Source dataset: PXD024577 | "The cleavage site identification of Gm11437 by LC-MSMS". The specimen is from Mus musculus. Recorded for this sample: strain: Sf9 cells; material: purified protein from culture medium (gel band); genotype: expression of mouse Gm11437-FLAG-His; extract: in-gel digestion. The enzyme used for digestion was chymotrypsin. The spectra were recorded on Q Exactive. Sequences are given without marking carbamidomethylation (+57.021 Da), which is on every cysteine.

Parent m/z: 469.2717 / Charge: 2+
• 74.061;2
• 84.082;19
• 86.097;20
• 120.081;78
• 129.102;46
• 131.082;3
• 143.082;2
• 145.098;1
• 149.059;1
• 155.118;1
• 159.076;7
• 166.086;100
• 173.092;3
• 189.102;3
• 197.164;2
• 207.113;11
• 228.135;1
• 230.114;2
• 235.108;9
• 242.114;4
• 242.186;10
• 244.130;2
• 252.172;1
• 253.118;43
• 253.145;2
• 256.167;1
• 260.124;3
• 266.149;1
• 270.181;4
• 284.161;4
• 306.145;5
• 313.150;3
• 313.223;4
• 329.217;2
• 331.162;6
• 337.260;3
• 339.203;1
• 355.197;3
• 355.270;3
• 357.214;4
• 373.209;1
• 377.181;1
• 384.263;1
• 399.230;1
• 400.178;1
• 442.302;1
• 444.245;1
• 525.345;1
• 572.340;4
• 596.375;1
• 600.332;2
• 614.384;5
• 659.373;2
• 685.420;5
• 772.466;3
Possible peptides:
1. KTIQTISF (prob. 0.50)
Ions assigned:
* 166.086 = y1
* 253.118 = y2
* 572.340 = b5
* 685.420 = b6
* 235.108 = y2-H2O
* 230.114 = int QT
* 444.245 = int TIQT
* 74.061 = Imm-T
* 84.082 = Imm-K-NH3
* 86.097 = Imm-L/I
* 120.081 = Imm-F